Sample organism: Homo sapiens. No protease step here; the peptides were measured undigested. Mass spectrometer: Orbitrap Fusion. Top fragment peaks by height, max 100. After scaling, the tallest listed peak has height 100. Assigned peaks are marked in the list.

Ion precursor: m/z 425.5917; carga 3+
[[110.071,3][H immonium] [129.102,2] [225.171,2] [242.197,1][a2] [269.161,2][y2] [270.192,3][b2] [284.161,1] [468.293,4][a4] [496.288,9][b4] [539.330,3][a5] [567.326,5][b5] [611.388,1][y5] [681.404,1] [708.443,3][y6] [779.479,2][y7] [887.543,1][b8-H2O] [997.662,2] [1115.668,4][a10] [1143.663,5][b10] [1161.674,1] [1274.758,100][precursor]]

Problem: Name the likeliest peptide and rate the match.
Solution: RLPEAPKLTHL
Chance of being right: 99%

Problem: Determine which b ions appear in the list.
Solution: b2, b4, b5 and b10.

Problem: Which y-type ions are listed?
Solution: y2, y5, y6 and y7.

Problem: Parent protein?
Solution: Homeobox protein Hox-D3 (HOXD3, P31249), residues 422 to 432.

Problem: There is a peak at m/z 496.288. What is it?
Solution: The peak at m/z 496.288 belongs to b4, i.e. the first 4 residues (RLPE), charge 1+.